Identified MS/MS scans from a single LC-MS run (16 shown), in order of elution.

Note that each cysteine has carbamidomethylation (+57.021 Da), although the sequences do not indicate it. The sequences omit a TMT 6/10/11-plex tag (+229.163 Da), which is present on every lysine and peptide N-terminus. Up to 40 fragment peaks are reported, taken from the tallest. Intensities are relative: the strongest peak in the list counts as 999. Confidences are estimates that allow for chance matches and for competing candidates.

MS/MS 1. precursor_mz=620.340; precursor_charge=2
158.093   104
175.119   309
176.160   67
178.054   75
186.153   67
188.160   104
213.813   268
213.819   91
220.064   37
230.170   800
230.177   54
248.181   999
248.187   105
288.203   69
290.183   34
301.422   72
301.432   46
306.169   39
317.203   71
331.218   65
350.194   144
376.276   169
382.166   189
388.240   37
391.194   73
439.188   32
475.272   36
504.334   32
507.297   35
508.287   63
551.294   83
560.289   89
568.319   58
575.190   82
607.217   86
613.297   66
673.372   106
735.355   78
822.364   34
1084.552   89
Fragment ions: tag ion (230.170), b1 (317.203), y1 (376.276), b2 (388.240), b3 (475.272), b5 (735.355)
Call: SASMEEK
Confidence: strong, 90%
Lower-ranked matches: nothing close
Mods: only the fixed ones; Calculated mass: 1238.6582 Da; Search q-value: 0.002; From protein: Regulator of nonsense transcripts 2 (Upf2, A2AT37); Protein's organism: Mus musculus

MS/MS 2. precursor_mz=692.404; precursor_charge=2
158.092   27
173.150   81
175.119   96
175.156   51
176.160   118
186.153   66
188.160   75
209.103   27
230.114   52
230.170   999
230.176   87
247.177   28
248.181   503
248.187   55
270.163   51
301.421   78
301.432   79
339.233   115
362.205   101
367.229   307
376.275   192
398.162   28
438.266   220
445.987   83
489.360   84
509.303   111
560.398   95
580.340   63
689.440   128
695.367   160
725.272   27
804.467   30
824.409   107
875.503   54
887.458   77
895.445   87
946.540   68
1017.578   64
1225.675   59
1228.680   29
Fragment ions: tag ion (230.170), a1 (339.233), b1 (367.229), y1 (376.275), b2 (438.266), y2 (489.360), b3 (509.303), y3 (560.398), b4 (580.340), y4 (689.440), b5 (695.367), y5 (804.467), b6 (824.409), y6 (875.503), b7 (895.445), y7 (946.540), y8 (1017.578)
Call: HAAADEALK
Confidence: very strong, 99%
Lower-ranked matches: nothing close
Mods: only the fixed ones; Calculated mass: 1382.7924 Da; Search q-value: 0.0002; From protein: NF-kappa-B-repressing factor (Nkrf, Q8BY02); Protein's organism: Mus musculus

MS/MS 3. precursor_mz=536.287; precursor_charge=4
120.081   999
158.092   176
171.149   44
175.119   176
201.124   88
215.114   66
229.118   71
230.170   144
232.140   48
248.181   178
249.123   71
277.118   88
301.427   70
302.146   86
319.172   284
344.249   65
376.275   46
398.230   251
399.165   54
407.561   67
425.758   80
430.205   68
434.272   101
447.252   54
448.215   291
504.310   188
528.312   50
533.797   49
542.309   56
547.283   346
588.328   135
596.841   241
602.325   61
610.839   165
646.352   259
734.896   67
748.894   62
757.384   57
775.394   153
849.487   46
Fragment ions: Imm-F (120.081), y1-17 (158.092), y1 (175.119), internal EV-28 (201.124), y2-17 (215.114), internal EV (229.118), tag ion (230.170), y2 (232.140), internal FE-28 (249.123), internal FE (277.118), y3-17 (302.146), y3 (319.172), b8^3+ (407.561), b5-17^2+ (425.758), y4-18 (430.205), b5^2+ (434.272), y4 (448.215), b7-17^2+ (533.797), b7^2+ (542.309), y5 (547.283), b8-17^2+ (602.325), b8^2+ (610.839), y6 (646.352), b10^2+ (748.894), y7-18 (757.384), y7 (775.394)
Call: RPLRDESHFEVVESGR
Confidence: very strong, 99%
Lower-ranked matches: nothing close
Mods: only the fixed ones; Calculated mass: 2141.1181 Da; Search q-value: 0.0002; From protein: von Willebrand factor (Vwf, Q8CIZ8); Protein's organism: Mus musculus

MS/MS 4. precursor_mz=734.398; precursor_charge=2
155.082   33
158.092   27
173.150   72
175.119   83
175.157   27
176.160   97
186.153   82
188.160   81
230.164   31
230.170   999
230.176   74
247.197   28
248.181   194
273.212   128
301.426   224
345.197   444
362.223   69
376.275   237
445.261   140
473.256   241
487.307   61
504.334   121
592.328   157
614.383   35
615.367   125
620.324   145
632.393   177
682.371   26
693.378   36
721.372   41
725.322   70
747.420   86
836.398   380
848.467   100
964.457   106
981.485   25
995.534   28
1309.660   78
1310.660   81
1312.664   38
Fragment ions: tag ion (230.170), b1 (345.197), y1 (376.275), a2 (445.261), b2 (473.256), y2-17 (487.307), y2 (504.334), a3 (592.328), y3-18 (614.383), y3-17 (615.367), b3 (620.324), y3 (632.393), a4 (693.378), b4 (721.372), y4 (747.420), b5 (836.398), y5 (848.467), b6 (964.457), y6 (995.534)
Call: DQFTDQQK
Confidence: very strong, 99%
Lower-ranked matches: nothing close
Mods: only the fixed ones; Calculated mass: 1466.7771 Da; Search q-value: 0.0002; From protein: Unconventional myosin-Ib (Myo1b, P46735); Protein's organism: Mus musculus

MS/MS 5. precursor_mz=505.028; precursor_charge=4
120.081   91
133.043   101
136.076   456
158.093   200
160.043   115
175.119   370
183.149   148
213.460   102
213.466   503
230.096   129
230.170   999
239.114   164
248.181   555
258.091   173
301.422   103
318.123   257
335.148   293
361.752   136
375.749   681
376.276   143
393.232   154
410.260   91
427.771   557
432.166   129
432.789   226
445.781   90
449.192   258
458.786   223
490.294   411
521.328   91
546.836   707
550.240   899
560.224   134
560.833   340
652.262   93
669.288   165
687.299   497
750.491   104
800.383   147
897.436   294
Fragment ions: Imm-C(cam) (133.043), Imm-Y (136.076), y1-17 (158.093), y1 (175.119), internal PC-28 (230.096), tag ion (230.170), internal HT (239.114), internal PC (258.091), y2-17 (318.123), y2 (335.148), b2^2+ (375.749), b1 (393.232), y3-17 (432.166), y3 (449.192), y4 (550.240), b5^2+ (560.833), y5-18 (669.288), y5 (687.299), b2 (750.491), y6 (800.383), y7 (897.436)
Call: YKPCLPLHTNCR
Confidence: very strong, 99%
Lower-ranked matches: nothing close
Mods: only the fixed ones; Calculated mass: 2016.0803 Da; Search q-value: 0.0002; From protein: Intermembrane lipid transfer protein VPS13C (Vps13c, Q8BX70); Protein's organism: Mus musculus

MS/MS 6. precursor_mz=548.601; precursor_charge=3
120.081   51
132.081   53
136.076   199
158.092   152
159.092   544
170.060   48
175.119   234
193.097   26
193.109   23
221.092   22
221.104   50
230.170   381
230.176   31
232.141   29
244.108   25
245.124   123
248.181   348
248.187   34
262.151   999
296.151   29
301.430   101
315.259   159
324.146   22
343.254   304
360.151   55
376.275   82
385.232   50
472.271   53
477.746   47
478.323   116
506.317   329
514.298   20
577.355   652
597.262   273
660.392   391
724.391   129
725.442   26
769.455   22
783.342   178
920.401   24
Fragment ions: Imm-Y (136.076), y1-17 (158.092), Imm-W (159.092), y1 (175.119), internal GY-28 (193.097), internal GY (221.092), tag ion (230.170), internal WG (244.108), y2-17 (245.124), y2 (262.151), internal HW-28 (296.151), a1 (315.259), internal HW (324.146), b1 (343.254), y3-17 (360.151), a2 (478.323), b2 (506.317), b3 (577.355), y5 (597.262), b4-64 (660.392), b4 (724.391), y6 (783.342), y7 (920.401)
Call: IYAM[Oxidation]HWGYDSR
Confidence: very strong, 99%
Lower-ranked matches: nothing close
Mods: oxidation on M4; Calculated mass: 1642.7765 Da; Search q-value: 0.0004; From protein: Guanine nucleotide-binding protein subunit beta-4 (Gnb4, P29387); Protein's organism: Mus musculus

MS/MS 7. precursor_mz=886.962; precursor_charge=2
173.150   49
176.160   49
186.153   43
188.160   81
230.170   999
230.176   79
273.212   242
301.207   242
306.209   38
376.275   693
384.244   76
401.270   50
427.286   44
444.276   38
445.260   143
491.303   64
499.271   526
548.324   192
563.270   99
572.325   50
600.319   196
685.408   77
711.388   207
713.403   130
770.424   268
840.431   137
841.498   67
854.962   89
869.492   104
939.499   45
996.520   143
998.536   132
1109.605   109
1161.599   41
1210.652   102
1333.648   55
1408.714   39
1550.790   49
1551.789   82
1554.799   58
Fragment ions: tag ion (230.170), a1 (273.212), b1 (301.207), y1 (376.275), b2-64 (384.244), y2 (491.303), b3-64 (499.271), y3 (548.324), b3 (563.270), b4-64 (600.319), y4 (711.388), b5-64 (713.403), b6-64 (770.424), y5 (840.431), prec-64^2+ (854.962), b7-64 (869.492), y6 (939.499), y7 (996.520), b8-64 (998.536), y8 (1109.605), b9-64 (1161.599), y9 (1210.652), b11-64 (1333.648), y11-64 (1408.714)
Call: AM[Oxidation]DTLGVEYGDK
Confidence: very strong, 99%
Lower-ranked matches: nothing close
Mods: oxidation on M2; Calculated mass: 1771.9068 Da; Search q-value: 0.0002; From protein: Guanine nucleotide-binding protein G(o) subunit alpha (Gnao1, P18872); Protein's organism: Mus musculus

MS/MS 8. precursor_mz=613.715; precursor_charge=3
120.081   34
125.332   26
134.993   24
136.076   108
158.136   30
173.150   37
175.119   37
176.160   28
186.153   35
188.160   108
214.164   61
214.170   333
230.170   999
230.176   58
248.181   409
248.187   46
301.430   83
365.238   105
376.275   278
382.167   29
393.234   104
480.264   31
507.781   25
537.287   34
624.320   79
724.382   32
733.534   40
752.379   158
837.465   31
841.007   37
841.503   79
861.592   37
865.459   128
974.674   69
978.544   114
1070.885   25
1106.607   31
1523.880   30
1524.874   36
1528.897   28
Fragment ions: Imm-Y (136.076), tag ion (230.170), a1 (365.238), y1 (376.275), b1 (393.234), b2 (480.264), b3 (537.287), b4 (624.320), a5 (724.382), y2 (733.534), b5 (752.379), a6 (837.465), y3 (861.592), b6 (865.459), y4 (974.674), b7 (978.544), b8 (1106.607)
Call: YSGSQLLQKK
Confidence: very strong, 99%
Lower-ranked matches: nothing close
Mods: only the fixed ones; Calculated mass: 1838.1234 Da; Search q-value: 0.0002; From protein: Voltage-dependent calcium channel subunit alpha-2/delta-3 (Cacna2d3, Q9Z1L5); Protein's organism: Mus musculus

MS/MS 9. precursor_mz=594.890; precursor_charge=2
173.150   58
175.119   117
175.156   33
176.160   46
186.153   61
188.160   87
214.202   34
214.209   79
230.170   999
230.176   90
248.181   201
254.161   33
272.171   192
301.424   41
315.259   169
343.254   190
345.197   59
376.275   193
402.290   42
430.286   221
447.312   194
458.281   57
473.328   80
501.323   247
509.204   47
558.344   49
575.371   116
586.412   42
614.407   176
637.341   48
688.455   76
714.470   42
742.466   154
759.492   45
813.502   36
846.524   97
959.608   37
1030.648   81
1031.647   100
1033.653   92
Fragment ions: tag ion (230.170), a1 (315.259), b1 (343.254), y1 (376.275), a2 (402.290), b2 (430.286), y2 (447.312), a3 (473.328), b3 (501.323), y3-17 (558.344), y3 (575.371), a4 (586.412), b4 (614.407), y4 (688.455), a5 (714.470), b5 (742.466), y5 (759.492), b6 (813.502), y6 (846.524)
Call: LSALQAK
Confidence: very strong, 99%
Lower-ranked matches: nothing close
Mods: only the fixed ones; Calculated mass: 1187.7644 Da; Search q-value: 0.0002; From protein: FERM and PDZ domain-containing protein 4 (Frmpd4, A2AFR3); Protein's organism: Mus musculus

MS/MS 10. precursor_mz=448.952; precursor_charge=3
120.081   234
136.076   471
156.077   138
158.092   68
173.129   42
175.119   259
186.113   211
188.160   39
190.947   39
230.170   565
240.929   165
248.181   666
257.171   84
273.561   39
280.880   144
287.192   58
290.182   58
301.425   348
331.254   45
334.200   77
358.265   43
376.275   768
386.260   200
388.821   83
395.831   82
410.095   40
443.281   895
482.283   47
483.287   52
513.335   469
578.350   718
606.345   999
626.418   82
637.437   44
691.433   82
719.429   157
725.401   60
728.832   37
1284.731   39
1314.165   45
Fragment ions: Imm-Y (136.076), tag ion (230.170), y2^2+ (257.171), b1 (287.192), a2 (358.265), y1 (376.275), b2 (386.260), b3 (443.281), y2 (513.335), a4 (578.350), b4 (606.345), y3 (626.418), a5 (691.433), b5 (719.429)
Call: GVGYILHK
Confidence: very strong, 99%
Lower-ranked matches: nothing close
Mods: only the fixed ones; Calculated mass: 1343.8331 Da; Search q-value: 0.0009; From protein: Immunoglobulin superfamily member 1 (Igsf1, Q7TQA1); Protein's organism: Mus musculus

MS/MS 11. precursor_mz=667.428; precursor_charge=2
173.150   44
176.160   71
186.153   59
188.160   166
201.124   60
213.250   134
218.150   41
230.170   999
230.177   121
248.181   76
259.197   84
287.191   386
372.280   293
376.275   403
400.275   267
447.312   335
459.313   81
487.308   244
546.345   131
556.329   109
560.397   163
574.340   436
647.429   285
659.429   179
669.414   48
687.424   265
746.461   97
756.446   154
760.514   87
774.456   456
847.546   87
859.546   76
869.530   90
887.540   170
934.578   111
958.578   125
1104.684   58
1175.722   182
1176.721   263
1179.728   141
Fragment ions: internal LS (201.124), tag ion (230.170), a1 (259.197), b1 (287.191), a2 (372.280), y1 (376.275), b2 (400.275), y2 (447.312), a3 (459.313), b3 (487.308), a4 (546.345), b4-18 (556.329), y3 (560.397), b4 (574.340), y4 (647.429), a5 (659.429), b5-18 (669.414), b5 (687.424), a6 (746.461), b6-18 (756.446), y5 (760.514), b6 (774.456), y6 (847.546), a7 (859.546), b7-18 (869.530), b7 (887.540), y7 (934.578), b8 (958.578)
Call: GLSSLSLAK
Confidence: very strong, 99%
Lower-ranked matches: nothing close
Mods: only the fixed ones; Calculated mass: 1332.8382 Da; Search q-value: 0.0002; From protein: Rho guanine nucleotide exchange factor 2 (Arhgef2, Q60875); Protein's organism: Mus musculus

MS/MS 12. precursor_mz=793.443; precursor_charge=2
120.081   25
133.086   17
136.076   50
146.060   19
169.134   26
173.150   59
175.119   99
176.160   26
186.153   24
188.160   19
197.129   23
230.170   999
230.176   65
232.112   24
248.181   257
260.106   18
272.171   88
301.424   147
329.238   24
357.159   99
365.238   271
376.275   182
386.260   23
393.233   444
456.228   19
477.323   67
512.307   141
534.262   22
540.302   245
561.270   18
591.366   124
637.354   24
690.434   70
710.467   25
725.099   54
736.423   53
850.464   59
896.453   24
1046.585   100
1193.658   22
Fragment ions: Imm-F (120.081), Imm-Y (136.076), internal PV-28 (169.134), internal PV (197.129), tag ion (230.170), internal VC-28 (232.112), internal VC (260.106), internal PVC (357.159), a1 (365.238), y1 (376.275), b1 (393.233), internal PVCV (456.228), y2 (477.323), a2 (512.307), b2 (540.302), y3 (591.366), b3 (637.354), y4 (690.434), b4 (736.423), y5 (850.464), b5 (896.453), y7 (1046.585), y8 (1193.658)
Call: YFPVCVNTK
Confidence: very strong, 99%
Lower-ranked matches: nothing close
Mods: only the fixed ones; Calculated mass: 1584.8740 Da; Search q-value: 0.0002; From protein: WASH complex subunit 1 (Washc1, Q8VDD8); Protein's organism: Mus musculus

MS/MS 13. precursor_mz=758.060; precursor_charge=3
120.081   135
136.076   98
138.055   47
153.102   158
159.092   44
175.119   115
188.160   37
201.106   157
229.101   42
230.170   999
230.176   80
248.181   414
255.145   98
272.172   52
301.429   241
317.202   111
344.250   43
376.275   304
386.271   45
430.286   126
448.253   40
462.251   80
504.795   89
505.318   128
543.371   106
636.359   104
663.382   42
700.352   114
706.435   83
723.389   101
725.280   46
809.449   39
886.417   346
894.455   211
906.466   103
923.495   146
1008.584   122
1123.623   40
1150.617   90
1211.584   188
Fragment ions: Imm-F (120.081), tag ion (230.170), y1 (376.275), b1 (386.271), b5^2+ (462.251), y2 (505.318), y3 (636.359), b3-17 (663.382), y4 (723.389), b4 (809.449), y6 (894.455), b5-17 (906.466), b5 (923.495), b7 (1150.617)
Call: RFFENLNPMGNSMEK
Confidence: very strong, 99%
Lower-ranked matches: nothing close
Mods: only the fixed ones; Calculated mass: 2271.1546 Da; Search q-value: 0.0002

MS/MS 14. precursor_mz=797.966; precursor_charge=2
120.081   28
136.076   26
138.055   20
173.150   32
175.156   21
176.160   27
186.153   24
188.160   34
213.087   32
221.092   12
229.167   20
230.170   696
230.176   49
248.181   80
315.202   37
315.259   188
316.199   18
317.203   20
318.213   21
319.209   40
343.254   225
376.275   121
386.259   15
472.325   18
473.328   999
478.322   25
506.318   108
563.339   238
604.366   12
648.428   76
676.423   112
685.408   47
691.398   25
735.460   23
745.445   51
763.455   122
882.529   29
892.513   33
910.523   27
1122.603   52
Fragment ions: Imm-F (120.081), Imm-Y (136.076), internal PD (213.087), internal YG (221.092), tag ion (230.170), a1 (315.259), b1 (343.254), y1 (376.275), y2 (473.328), a2 (478.322), b2 (506.318), b3 (563.339), a4 (648.428), b4 (676.423), y4 (685.408), a5 (735.460), b5-18 (745.445), b5 (763.455), a6 (882.529), b6-18 (892.513), b6 (910.523), b8 (1122.603)
Call: IYGISFPDPK
Confidence: very strong, 99%
Lower-ranked matches: nothing close
Mods: only the fixed ones; Calculated mass: 1593.9172 Da; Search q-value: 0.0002; From protein: Threonine--tRNA ligase 1, cytoplasmic (Tars1, Q9D0R2); Protein's organism: Mus musculus

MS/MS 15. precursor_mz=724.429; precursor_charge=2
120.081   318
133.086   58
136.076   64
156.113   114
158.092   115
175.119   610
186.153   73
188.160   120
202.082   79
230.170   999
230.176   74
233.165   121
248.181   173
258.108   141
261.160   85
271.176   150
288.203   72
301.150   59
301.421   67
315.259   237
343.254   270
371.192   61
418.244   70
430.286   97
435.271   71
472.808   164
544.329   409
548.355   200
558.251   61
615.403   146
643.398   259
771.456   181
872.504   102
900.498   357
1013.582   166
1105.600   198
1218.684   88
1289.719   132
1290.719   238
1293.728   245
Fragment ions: Imm-F (120.081), y1-17 (158.092), y1 (175.119), internal SN (202.082), tag ion (230.170), internal LF-28 (233.165), internal QE (258.108), internal LF (261.160), y2-17 (271.176), y2 (288.203), internal SNV (301.150), a1 (315.259), b1 (343.254), internal QEL (371.192), y3-17 (418.244), b2 (430.286), y3 (435.271), b3 (544.329), y4 (548.355), a4 (615.403), b4 (643.398), b5 (771.456), a6 (872.504), b6 (900.498), b7 (1013.582), y9 (1105.600)
Call: LSNVQELFLR
Confidence: very strong, 99%
Lower-ranked matches: nothing close
Mods: only the fixed ones; Calculated mass: 1446.8398 Da; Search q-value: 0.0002; From protein: SLIT and NTRK-like protein 1 (Slitrk1, Q810C1); Protein's organism: Mus musculus

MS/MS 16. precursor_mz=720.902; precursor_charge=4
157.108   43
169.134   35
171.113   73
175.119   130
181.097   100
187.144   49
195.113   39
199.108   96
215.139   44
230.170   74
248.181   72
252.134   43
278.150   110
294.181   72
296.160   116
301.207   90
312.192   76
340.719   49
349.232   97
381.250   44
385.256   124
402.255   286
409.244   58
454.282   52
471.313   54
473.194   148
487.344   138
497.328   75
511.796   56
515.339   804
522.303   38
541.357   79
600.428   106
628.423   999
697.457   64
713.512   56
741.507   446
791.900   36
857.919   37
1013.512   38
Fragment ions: y1-18 (157.108), internal PT-28 (171.113), y1 (175.119), internal PT-18 (181.097), internal TL-28 (187.144), internal PP (195.113), internal PT (199.108), internal TL (215.139), tag ion (230.170), internal PPT-18 (278.150), internal PTL-18 (294.181), internal PPT (296.160), b1 (301.207), internal PTL (312.192), y5-17^2+ (340.719), y5^2+ (349.232), y3 (385.256), b2 (402.255), internal LPPT (409.244), y7-18^2+ (454.282), a3 (487.344), b3-18 (497.328), y8-18^2+ (511.796), b3 (515.339), y4 (541.357), a4 (600.428), b4 (628.423), y5 (697.457), a5 (713.512), b5 (741.507), y14-18^2+ (791.900), y15-17^2+ (857.919), y18-17^2+ (1013.512)
Call: ATLLLPPTLMAASSEDDIDRRPIR
Confidence: strong, 90%
Lower-ranked matches: nothing close
Mods: only the fixed ones; Calculated mass: 2879.5742 Da; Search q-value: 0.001; From protein: Phosphatase and actin regulator 1 (Phactr1, Q2M3X8); Protein's organism: Mus musculus

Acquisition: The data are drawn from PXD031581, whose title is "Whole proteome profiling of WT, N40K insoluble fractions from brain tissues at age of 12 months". The specimen is from Mus musculus. Sample conditions: run type: fraction series; material: hippocampus; time: 12 months of age; extract: RIPA-insoluble fraction (8 M urea, 2% SDS); tmt mix: wild type and N40K transgenic; fraction: 30. Proteins were subjected to digestion with trypsin. Instrument: Q Exactive HF; fragmentation: HCD.